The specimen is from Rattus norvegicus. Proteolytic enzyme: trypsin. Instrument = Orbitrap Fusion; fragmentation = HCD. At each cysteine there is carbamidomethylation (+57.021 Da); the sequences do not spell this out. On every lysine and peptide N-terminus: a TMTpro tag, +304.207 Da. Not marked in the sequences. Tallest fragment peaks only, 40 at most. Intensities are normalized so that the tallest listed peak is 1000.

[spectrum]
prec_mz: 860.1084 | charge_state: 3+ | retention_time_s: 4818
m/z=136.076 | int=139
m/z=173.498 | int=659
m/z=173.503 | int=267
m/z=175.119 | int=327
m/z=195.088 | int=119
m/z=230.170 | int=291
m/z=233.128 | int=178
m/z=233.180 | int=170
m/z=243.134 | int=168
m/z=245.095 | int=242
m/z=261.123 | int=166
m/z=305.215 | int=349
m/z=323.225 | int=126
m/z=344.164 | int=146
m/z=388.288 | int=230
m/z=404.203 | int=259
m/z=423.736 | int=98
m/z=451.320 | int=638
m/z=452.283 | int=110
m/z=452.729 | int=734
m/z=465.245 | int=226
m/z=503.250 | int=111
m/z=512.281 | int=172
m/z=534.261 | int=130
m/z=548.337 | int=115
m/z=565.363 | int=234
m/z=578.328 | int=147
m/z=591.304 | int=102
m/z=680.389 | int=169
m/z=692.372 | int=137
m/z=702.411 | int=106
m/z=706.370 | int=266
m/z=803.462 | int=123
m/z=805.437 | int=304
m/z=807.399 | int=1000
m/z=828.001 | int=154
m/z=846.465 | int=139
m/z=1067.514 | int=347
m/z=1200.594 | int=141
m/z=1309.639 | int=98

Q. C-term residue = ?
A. Lysine (K).

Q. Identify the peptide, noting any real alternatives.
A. CINDPYLEVLETM[Oxidation]DNK (confidence 99%)

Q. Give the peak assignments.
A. 451.320 -> y1 +K; 565.363 -> y2 +N; 680.389 -> y3 +D; 465.245 -> b1 +C; 578.328 -> b2 +I; 692.372 -> b3 +N; 807.399 -> b4 +D; 1067.514 -> b6 +PY; 1309.639 -> b8 +LE; 548.337 -> y2-17; 503.250 -> internal PYLE; 136.076 -> immonium Y; 305.215 -> whole tag

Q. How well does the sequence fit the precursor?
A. theoretical_mz=860.1057; error=+3.2 ppm.

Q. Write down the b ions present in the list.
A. b1, b2, b3, b4, b6 and b8.

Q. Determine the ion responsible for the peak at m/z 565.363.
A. Ion y2 is the peak at m/z 565.363: the last 2 residues (NK), charge 1+.

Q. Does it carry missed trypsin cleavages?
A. Missed cleavages: none.